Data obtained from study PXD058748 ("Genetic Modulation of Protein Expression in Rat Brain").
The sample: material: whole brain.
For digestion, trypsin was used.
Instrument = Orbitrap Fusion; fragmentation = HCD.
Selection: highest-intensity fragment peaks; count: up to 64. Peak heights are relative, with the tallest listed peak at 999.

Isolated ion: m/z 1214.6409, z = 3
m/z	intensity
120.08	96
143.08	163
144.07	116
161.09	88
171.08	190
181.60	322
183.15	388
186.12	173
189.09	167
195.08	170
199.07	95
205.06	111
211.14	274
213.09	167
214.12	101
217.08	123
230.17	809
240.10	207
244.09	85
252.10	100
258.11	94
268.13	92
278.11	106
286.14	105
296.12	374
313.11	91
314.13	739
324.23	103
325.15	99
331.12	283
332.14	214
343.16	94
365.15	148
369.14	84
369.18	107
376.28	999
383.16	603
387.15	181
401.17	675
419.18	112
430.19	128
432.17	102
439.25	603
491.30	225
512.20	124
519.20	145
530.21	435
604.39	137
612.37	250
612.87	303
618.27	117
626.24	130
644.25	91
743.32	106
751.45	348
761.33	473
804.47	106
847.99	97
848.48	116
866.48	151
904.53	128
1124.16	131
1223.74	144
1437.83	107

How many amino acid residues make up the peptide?
29 amino acid residues.

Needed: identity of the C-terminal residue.
K (lysine).

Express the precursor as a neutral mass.
The calculation (m/z − 1.00728) × 3 returns 3640.901 Da.

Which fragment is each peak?
ion	m/z
y1	376.28
y2	491.30
y3	604.39
y4	751.45
y5	866.48
y6	1223.74
y6 2+	612.37
y8	1437.83
y10 2+	804.47
y11 2+	847.99
y12 2+	904.53
b1	144.07
b3	332.14
b4	419.18
b7	761.33
y5-H2O	848.48
b2-H2O	213.09
b3-H2O	314.13
b4-H2O	401.17
b5-H2O	530.21
b6-H2O	644.25
b7-H2O	743.32
int(ST-CO)	161.09
int(ST-H2O)	171.08
int(PL-CO)	183.15
int(NV-CO)	186.12
int(ST)	189.09
int(SE-H2O)	199.07
int(GM(ox))	205.06
int(PL)	211.14
int(NV)	214.12
int(SE)	217.08
int(EN)	244.09
int(SEN-H2O)	313.11
int(PLL)	324.23
int(ENV-H2O)	325.15
int(SEN)	331.12
int(ENV)	343.16
int(SENV)	430.19
int(TSEN)	432.17
int(PLLD)	439.25
immonium F	120.08
cleaved tag	230.17
y6 2+ isotope	612.87

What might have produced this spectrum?
1. (ac)-TSTSENVLFGM(ox)GNPLLDISAVVDK(tmt)DFLDK(tmt), high, 99%

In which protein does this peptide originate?
Adenosine kinase (Adk, A0A0G2K6X9), residues 60 to 88.